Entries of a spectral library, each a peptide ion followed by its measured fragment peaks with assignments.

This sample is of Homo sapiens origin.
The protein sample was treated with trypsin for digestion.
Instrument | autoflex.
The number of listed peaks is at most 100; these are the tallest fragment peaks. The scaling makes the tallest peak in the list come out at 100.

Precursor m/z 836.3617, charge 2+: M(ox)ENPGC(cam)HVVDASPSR
95.95	2	?
121.40	2	?
127.03	2	?
135.69	2	?
138.37	2	?
139.61	2	?
140.21	2	?
162.39	2	?
176.30	2	?
231.05	2	?
237.75	2	?
237.90	2	?
243.01	2	?
248.18	2	?
257.13	2	?
277.08	17	b2
282.11	34	?
282.98	2	?
293.19	2	?
304.16	21	?
332.16	37	?
347.47	2	?
363.28	2	?
366.68	2	?
391.12	55	b3
406.14	2	?
411.17	25	?
417.16	2	?
417.75	2	?
433.44	2	?
447.23	28	?
475.19	27	?
475.56	2	?
481.68	3	?
499.26	27	y5-H2O
504.33	15	?
518.28	46	?
521.26	33	?
523.26	20	?
543.21	23	?
545.21	14	b5
547.20	26	?
552.15	22	?
552.29	28	?
609.30	20	?
632.29	33	y6
641.30	70	y12²⁺
697.16	6	?
698.22	21	?
698.32	29	y13²⁺
707.34	30	?
721.61	35	?
726.22	21	?
731.36	91	y7
733.36	22	?
735.36	20	?
762.28	17	?
765.25	14	?
767.82	17	?
778.30	20	?
786.86	44	?
791.84	30	?
796.34	16	?
804.35	31	?
804.87	100	?
808.35	28	?
827.84	36	parent-NH3²⁺
830.43	20	y8
833.45	30	?
834.04	6	?
834.37	4	?
838.03	9	?
838.34	42	?
838.43	14	?
838.89	25	?
839.00	15	?
839.23	24	?
839.48	7	?
839.81	11	?
841.17	11	?
841.69	24	?
885.47	25	?
885.51	5	?
902.39	27	?
910.37	16	?
967.49	20	y9
967.51	11	?
1001.25	14	?
1040.42	8	b9
1041.44	25	?
1079.44	22	?
1087.50	27	?
1091.45	21	b10-CH4SO
1155.48	18	?
1172.42	23	?
1226.49	16	b11
1282.60	25	?
1284.59	20	?
1499.60	18	?
1577.68	6	?
Match confidence: very high, 99%

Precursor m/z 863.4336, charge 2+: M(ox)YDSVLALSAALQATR
258.11	7	?
261.16	7	?
284.11	7	?
285.11	7	?
313.15	51	?
322.18	11	?
327.16	7	?
331.16	42	?
340.27	10	?
375.16	8	?
390.23	7	?
413.24	7	?
416.25	14	?
424.23	7	?
425.22	11	?
426.13	12	b3
437.21	6	?
444.24	40	?
452.29	7	?
475.25	7	y4
475.28	7	?
501.22	11	?
509.30	7	?
513.16	9	b4
531.29	7	?
532.26	7	?
537.31	16	?
551.30	7	?
556.31	7	?
576.27	8	?
581.26	8	?
588.34	10	y5
591.80	9	?
594.22	17	b5-H2O
595.23	6	?
598.26	7	?
612.23	9	b5
613.23	10	?
615.27	7	?
618.33	7	?
630.79	7	?
631.35	8	?
638.35	7	?
641.81	35	?
642.80	12	?
650.38	27	?
651.24	7	?
651.34	6	?
652.39	10	?
657.28	7	?
684.27	9	?
697.28	7	?
698.85	23	?
703.31	7	?
710.32	19	?
714.31	7	?
721.38	10	?
734.41	10	?
734.80	7	?
734.89	11	?
746.37	8	?
771.46	18	?
796.36	15	b7
797.34	12	?
798.36	17	?
799.40	7	?
817.45	8	y8
829.38	7	?
838.35	13	?
846.46	16	?
848.27	6	?
854.92	7	?
854.94	8	parent-NH3²⁺
854.96	7	?
856.41	15	?
865.91	11	?
879.55	9	?
882.44	8	?
907.45	7	?
909.42	7	?
909.45	8	b8
911.43	6	?
912.44	7	?
924.72	10	?
930.53	38	y9
966.40	23	?
971.15	6	?
1001.58	33	y10
1004.18	9	?
1008.01	7	?
1031.51	8	?
1079.51	35	?
1114.66	18	y11
1157.55	8	?
1192.58	8	?
1215.71	7	?
1264.63	7	?
1282.61	100	?
1306.68	8	?
1524.79	6	?
Match confidence: very high, 99%

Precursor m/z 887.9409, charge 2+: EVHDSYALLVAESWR
221.13	6	?
280.10	6	?
325.19	7	?
337.14	7	?
343.23	6	?
361.19	8	y2
366.18	18	b3
385.15	7	?
388.16	6	?
418.26	6	?
426.20	7	?
435.13	7	?
444.29	14	?
448.23	23	y3
463.19	10	b4-H2O
481.20	19	b4
486.26	7	?
488.29	7	?
496.28	7	?
497.72	8	?
502.30	7	?
510.23	9	?
515.26	12	?
520.27	8	?
522.22	7	?
550.22	10	b5-H2O
565.31	6	?
568.22	7	?
570.23	6	?
572.28	8	?
615.28	7	?
615.34	7	?
623.31	6	?
623.74	8	?
624.26	7	?
648.31	49	y5
655.29	7	?
655.31	6	?
686.34	7	?
698.31	7	?
698.84	8	b13-H2O²⁺
704.32	7	?
708.35	6	?
710.84	7	?
713.28	8	b6-H2O
714.28	9	?
726.33	10	?
731.29	8	?
731.30	9	b6
733.39	11	?
739.36	8	?
747.38	49	y6
753.34	8	?
753.39	11	?
753.84	18	?
765.38	7	y13-NH3²⁺
773.88	100	y13²⁺
776.37	14	?
778.35	7	?
791.84	7	?
801.53	6	?
802.33	10	b7
804.32	7	?
823.93	7	?
824.38	8	?
827.32	7	?
845.93	6	?
858.95	10	?
860.46	27	y7
869.40	7	?
878.41	6	?
878.93	95	parent-H2O²⁺
880.41	14	?
880.98	6	?
883.42	11	?
883.45	9	?
889.79	59	?
889.91	18	?
889.95	27	?
890.12	12	?
890.45	51	?
890.92	8	?
903.10	8	?
915.42	24	b8
917.47	9	?
962.49	9	?
973.53	7	y8
984.44	10	?
986.97	6	?
1025.46	8	?
1028.49	9	b9
1044.58	17	y9
1196.60	7	?
1204.59	10	?
1205.57	9	?
1270.63	9	?
1271.61	6	?
1295.68	8	?
1352.63	8	?
1409.70	8	y12
Match confidence: very high, 99%

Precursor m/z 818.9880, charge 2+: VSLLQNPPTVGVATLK
186.17	4	?
213.16	4	?
257.12	3	?
282.18	10	b3-H2O
296.20	4	?
300.19	6	b3
314.20	5	?
326.24	4	?
349.21	3	?
355.23	5	int(LLQ)
356.19	4	?
361.24	4	y3
385.28	4	a4
397.28	5	?
413.27	9	b4
424.25	4	?
428.25	4	?
430.29	6	?
432.28	7	y4
442.27	7	int(SLLQ)
443.26	4	?
461.21	7	?
482.29	4	?
491.80	6	y10²⁺
524.30	4	b5-NH3
525.27	3	?
531.35	3	y5
538.29	4	?
539.29	3	?
541.33	28	b5
542.28	3	?
546.30	4	?
548.82	4	y11²⁺
556.31	7	?
557.27	4	?
574.30	16	?
588.37	11	y6
592.35	5	?
596.33	3	?
603.32	3	?
604.30	5	?
610.36	13	?
612.85	9	y12²⁺
620.35	12	?
622.34	5	?
627.34	11	?
627.38	4	a6
630.34	5	?
637.37	7	b6-H2O
638.35	23	b6-NH3
640.36	5	?
645.36	3	?
655.37	47	b6
661.33	6	?
661.88	4	?
669.39	4	y13²⁺
682.37	4	?
687.39	4	?
706.33	4	?
710.38	9	?
725.94	6	y14²⁺
734.39	6	?
734.42	3	b7-H2O
752.43	10	b7
759.37	3	?
760.93	4	y15-NH3²⁺
761.94	3	?
797.48	5	?
809.41	3	?
809.90	5	?
810.47	11	parent-NH3²⁺
810.98	5	?
820.86	6	?
821.43	7	?
833.47	10	?
835.44	3	?
836.48	5	?
858.46	5	?
863.44	4	?
885.54	21	y9
920.45	4	?
943.40	3	?
950.52	5	b9
971.41	13	?
980.54	5	?
982.59	100	y10
1028.45	7	?
1028.55	4	?
1063.98	9	?
1067.57	22	?
1096.63	36	y11
1096.66	3	?
1120.51	15	?
1148.60	3	?
1157.50	3	?
1180.66	10	?
1207.66	4	y12-NH3
1224.70	19	y12
1253.68	7	?
1262.59	4	?
Match confidence: very high, 99%

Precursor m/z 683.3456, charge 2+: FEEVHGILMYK
227.18	12	?
267.11	15	?
277.10	9	?
277.12	14	b2
284.19	16	?
293.15	9	y2-NH3
310.17	8	?
310.18	10	y2
346.60	6	?
361.18	8	?
366.17	7	?
371.12	6	?
379.25	7	?
383.22	8	?
406.16	81	b3
412.23	7	?
417.22	6	?
419.16	6	?
421.25	12	?
429.25	8	?
431.24	11	y7²⁺
431.73	13	?
441.24	11	?
489.24	11	?
495.21	9	int(EEVH)
499.19	11	?
500.33	7	?
505.22	8	b4
525.25	9	?
527.76	11	?
536.28	39	y9-H2O²⁺
536.79	6	?
543.25	9	?
545.29	31	y9²⁺
550.31	10	?
554.30	14	y4
589.33	12	?
610.81	9	?
611.29	12	?
614.28	10	?
614.30	14	?
626.28	10	?
637.40	9	?
642.28	11	?
642.29	26	b5
648.31	7	?
649.37	15	?
665.34	10	?
665.84	16	?
667.38	6	y5
668.37	14	?
671.31	13	a6
674.34	21	parent-H2O²⁺
674.82	12	parent-NH3²⁺
675.85	6	?
699.30	25	b6
703.44	6	?
706.39	7	?
716.36	10	?
724.40	68	y6
726.29	6	?
733.37	17	?
780.40	11	?
782.43	6	?
784.40	10	a7
784.41	8	?
794.38	7	b7-H2O
804.40	14	?
811.40	6	?
812.40	50	b7
833.89	8	?
838.47	11	?
839.50	8	?
843.45	16	?
847.95	10	?
861.46	100	y7
863.45	20	?
883.50	9	?
890.46	6	?
891.43	10	?
898.49	7	?
910.47	9	?
919.43	8	?
925.47	64	b8
926.44	10	?
938.54	7	?
960.53	29	y8
960.58	7	?
962.53	16	?
981.53	6	?
1028.51	10	?
1056.49	7	?
1056.52	35	b9
1057.55	6	?
1088.54	6	?
1089.57	53	y9
1090.60	15	?
1165.70	6	?
1167.64	7	?
1220.63	7	?
Match confidence: very high, 99%

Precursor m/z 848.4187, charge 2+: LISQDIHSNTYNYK
245.12	10	?
250.12	15	?
319.21	15	?
331.12	12	int(SQD)
348.15	13	?
358.18	15	?
403.17	9	?
407.21	8	?
407.23	16	?
408.19	11	?
424.21	23	y3
425.25	7	?
426.22	14	?
444.21	7	int(ISQD)
448.23	11	?
484.74	12	?
523.26	16	?
542.44	10	?
547.27	13	?
555.29	7	b10²⁺
557.29	100	b5
559.30	14	?
587.28	23	y4
589.28	7	?
626.35	20	?
628.79	12	?
633.27	10	?
640.27	17	?
642.39	8	?
653.29	11	?
667.35	14	?
678.78	10	?
683.31	10	y11-NH3²⁺
683.81	15	y11-NH3²⁺ M+1
688.32	8	?
688.33	8	y5
689.32	10	?
689.33	10	?
691.81	17	y11²⁺
692.32	23	?
693.83	8	b12²⁺
695.38	8	?
695.86	9	?
708.81	10	?
715.28	9	?
718.82	15	?
726.84	13	y12-NH3²⁺
735.33	32	y12²⁺
735.35	8	?
735.66	6	?
735.84	98	?
761.36	12	?
766.34	7	?
775.36	12	b13²⁺
776.87	22	?
780.45	8	?
782.33	19	?
792.37	11	?
792.39	13	?
793.37	14	?
807.43	61	b7
808.88	13	?
812.37	10	?
830.38	9	?
839.89	20	?
839.91	31	parent-NH3²⁺
841.52	8	?
850.68	8	?
851.12	7	?
853.35	8	?
854.37	13	?
861.51	9	?
866.36	8	?
874.37	8	?
880.34	14	?
881.37	14	?
889.40	99	y7
894.45	14	b8
902.49	25	?
903.51	10	?
905.51	9	?
924.47	10	?
945.40	10	?
996.47	7	?
1008.46	10	y8-H2O
1010.51	8	?
1026.46	39	y8
1091.56	12	b10-H2O
1093.53	9	?
1110.56	13	?
1139.55	16	y9
1227.62	7	?
1254.59	20	y10
1255.57	16	?
1275.57	10	?
1360.69	8	?
1386.65	7	b12
1386.69	11	?
1452.62	7	y12-NH3
1469.67	7	y12
Match confidence: very high, 99%